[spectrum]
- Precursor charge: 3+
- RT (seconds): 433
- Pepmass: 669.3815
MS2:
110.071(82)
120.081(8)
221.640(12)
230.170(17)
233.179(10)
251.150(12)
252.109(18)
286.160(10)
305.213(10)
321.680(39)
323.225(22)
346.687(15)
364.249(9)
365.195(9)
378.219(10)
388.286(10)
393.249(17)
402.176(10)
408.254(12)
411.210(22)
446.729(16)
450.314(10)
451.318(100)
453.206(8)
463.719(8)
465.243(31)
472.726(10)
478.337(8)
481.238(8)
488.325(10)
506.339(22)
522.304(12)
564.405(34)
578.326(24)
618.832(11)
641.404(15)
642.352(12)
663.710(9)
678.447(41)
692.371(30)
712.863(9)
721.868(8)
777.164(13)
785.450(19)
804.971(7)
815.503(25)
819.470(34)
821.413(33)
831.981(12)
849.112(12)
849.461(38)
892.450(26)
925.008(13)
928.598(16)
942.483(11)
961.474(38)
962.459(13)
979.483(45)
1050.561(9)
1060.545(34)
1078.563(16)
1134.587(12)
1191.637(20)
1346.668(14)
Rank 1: [+304.2071]-C[+57.0215]LNEASVLHNLK[+304.2071] (prob. 99%)
Mods: a TMTpro tag on the N-terminus, carbamidomethylation on C1 and a TMTpro tag on K12 | Elemental formula: C75[13C]14H150N20[15N]4O25S | Calculated mass: 2005.1276 Da | Cleavages seen: 11 of 11
Fragment ions: imm H at 110.07, internal LH at 251.15, internal HN at 252.11, whole tag at 305.21, internal LHN at 365.20, y4²⁺ at 408.25, y1 at 451.32, b1 at 465.24, y2 at 564.41, b2 at 578.33, parent-NH3³⁺ at 663.71, y3 at 678.45, b3 at 692.37, b10-H2O²⁺ at 712.86, b10²⁺ at 721.87, y4 at 815.50, b4 at 821.41, b5 at 892.45, y5 at 928.60, b6-H2O at 961.47, b6-NH3 at 962.46, b6 at 979.48, a7 at 1050.56, b7-H2O at 1060.55, b7 at 1078.56, b8 at 1191.64

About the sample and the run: Sampled organism(s): Homo sapiens. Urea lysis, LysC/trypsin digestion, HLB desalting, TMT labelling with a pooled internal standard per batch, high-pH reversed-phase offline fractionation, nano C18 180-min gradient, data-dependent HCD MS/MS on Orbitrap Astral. Recorded for this sample: run type: fraction series; material: spinal cord tissue; extract: high-pH reversed-phase peptide fraction; fraction: 05. Protein cleavage by trypsin. Instrument: Orbitrap Astral (fragmentation by HCD).